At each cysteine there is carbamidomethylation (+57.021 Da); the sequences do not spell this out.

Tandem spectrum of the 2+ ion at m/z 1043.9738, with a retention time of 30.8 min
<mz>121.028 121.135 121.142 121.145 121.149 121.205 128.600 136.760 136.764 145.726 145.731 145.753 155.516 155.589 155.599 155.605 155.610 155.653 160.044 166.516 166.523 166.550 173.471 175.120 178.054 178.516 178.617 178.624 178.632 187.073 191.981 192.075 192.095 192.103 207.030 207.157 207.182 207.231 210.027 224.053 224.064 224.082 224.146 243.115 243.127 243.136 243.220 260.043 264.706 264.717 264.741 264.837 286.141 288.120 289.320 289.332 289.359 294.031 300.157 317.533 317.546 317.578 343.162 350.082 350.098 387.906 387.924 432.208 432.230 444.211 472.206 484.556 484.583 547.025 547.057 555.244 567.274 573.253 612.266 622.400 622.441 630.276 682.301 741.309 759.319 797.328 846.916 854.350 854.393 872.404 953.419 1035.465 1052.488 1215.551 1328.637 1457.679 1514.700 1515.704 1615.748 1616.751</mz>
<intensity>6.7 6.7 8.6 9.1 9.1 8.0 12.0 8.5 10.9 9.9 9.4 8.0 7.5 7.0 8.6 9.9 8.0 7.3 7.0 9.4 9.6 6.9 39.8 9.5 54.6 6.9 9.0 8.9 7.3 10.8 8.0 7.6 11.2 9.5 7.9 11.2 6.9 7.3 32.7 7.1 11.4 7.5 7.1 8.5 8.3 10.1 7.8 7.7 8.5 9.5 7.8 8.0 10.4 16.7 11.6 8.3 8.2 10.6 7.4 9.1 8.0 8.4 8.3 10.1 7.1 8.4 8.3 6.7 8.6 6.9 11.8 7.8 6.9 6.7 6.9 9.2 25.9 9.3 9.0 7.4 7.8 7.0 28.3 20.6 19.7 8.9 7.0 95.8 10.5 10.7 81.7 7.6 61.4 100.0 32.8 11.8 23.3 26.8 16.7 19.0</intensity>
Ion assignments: 1215.551 -> y10, 854.350 -> y7, 953.419 -> y8, 1052.488 -> y9, 1328.637 -> y11, 682.301 -> y5, 1515.704 -> y13 M+1, 567.274 -> y4, 1514.700 -> y13, 741.309 -> b8-18, 759.319 -> b8, 1616.751 -> y14 M+1, 1615.748 -> y14, 288.120 -> internal GET, 472.206 -> b5, 1457.679 -> y12, 187.073 -> internal GE, 872.404 -> b9, 854.393 -> b9-18, 286.141 -> b3, 243.136 -> internal EI, 175.120 -> y1, 573.253 -> b6, 555.244 -> b6-18, 612.266 -> b7-18, 797.328 -> y6, 343.162 -> b4, 1035.465 -> b10, 300.157 -> internal LGE, 630.276 -> b7, 444.211 -> a5
Shortlist:
1) DGLGETGEIYVVGDDNFMR | high
PTMs: none; Chemical formula: C89H135N23O33S; Mass error: +0.8 ppm; Cleavages seen: 14 of 18; Precursor neutral mass: 2085.933 Da

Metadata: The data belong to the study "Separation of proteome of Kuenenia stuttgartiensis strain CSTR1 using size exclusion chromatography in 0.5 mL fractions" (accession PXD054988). The material is from Candidatus Kuenenia stuttgartensis. Conditions of this sample: run type: fraction series; strain: CSTR1; material: cell extract; extract: size exclusion fraction F3 (0.5 mL); fraction: F3. Digest: trypsin. Setup: Orbitrap Fusion, HCD.